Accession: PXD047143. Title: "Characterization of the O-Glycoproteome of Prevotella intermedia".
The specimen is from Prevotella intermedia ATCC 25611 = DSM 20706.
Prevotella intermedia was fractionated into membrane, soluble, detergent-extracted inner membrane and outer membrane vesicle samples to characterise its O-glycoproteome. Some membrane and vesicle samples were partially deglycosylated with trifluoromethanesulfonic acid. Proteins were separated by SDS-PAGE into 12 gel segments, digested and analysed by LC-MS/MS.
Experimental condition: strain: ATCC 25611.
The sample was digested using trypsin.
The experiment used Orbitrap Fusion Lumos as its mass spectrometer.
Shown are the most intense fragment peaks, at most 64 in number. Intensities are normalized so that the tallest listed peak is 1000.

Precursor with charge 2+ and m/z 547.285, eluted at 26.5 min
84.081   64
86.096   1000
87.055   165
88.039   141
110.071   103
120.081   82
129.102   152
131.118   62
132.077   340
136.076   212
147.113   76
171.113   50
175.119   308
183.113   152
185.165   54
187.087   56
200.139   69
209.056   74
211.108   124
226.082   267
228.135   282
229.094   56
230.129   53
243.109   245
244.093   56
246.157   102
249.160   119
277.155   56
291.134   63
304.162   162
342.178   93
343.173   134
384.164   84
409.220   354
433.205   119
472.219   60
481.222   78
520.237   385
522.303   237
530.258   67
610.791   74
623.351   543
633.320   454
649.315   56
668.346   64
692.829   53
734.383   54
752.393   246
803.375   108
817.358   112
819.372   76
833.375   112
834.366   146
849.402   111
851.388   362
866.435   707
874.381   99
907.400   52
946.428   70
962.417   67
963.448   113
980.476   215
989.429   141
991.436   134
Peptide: LNNETIYAR (0.99)
Formula: C47H76N14O16 | Monoisotopic mass: 1092.5564 Da | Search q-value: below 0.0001 | Residues whose order the peaks leave open: none
Ions assigned:
  175.119 y1
  246.157 y2
  409.220 y3
  522.303 y4
  623.351 y5
  752.393 y6
  866.435 y7
  980.476 y8
  228.135 b2
  342.178 b3
  734.383 y6-H2O
  849.402 y7-NH3
  963.448 y8-NH3
  211.108 b2-NH3
  200.139 a2
  226.082 internal NE-H2O
  229.094 internal NN
  244.093 internal NE
  249.160 internal IY-CO
  277.155 internal IY
  86.096 imm(L/I)
  87.055 imm(N)
  136.076 imm(Y)